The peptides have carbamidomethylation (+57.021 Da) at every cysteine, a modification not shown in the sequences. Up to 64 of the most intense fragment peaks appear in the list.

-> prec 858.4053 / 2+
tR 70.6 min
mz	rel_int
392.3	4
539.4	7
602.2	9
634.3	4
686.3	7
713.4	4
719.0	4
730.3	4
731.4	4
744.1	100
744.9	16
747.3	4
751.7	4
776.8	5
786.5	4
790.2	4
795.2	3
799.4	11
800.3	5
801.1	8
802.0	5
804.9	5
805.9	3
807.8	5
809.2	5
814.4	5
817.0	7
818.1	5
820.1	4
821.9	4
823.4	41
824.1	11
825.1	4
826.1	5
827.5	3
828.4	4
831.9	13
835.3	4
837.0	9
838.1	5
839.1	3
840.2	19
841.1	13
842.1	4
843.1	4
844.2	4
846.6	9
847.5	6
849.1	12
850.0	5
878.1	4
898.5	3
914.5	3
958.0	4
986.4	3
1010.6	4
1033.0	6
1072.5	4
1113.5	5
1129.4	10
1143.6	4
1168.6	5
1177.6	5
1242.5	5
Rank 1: ESGAELGSSVLFFGCR
Estimated confidence: 0.90
Modified residues: only the fixed ones
Formula: C74H114N20O25S
Calculated mass: 1714.7985 Da
Mass error: -1.4 ppm
Matched intensity: 14%
Bonds covered: 8 of 15
Order not shown by the fragments: E1-E5, G14-R16
Assigned peaks:
392.3,y3
539.4,y4
686.3,y5
799.4,y6
849.1,precursor-H2O^2
898.5,y7
1072.5,y9
1129.4,y10
1177.6,b12
1242.5,y11

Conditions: Only two runs are present: one labelled as a control and one labelled 'PDSSalt', probably a salt treatment or a different sample type. Protease for the digest: trypsin. MS2 fragmentation method: CID. The fragment scans are low resolution (about ±0.5 m/z).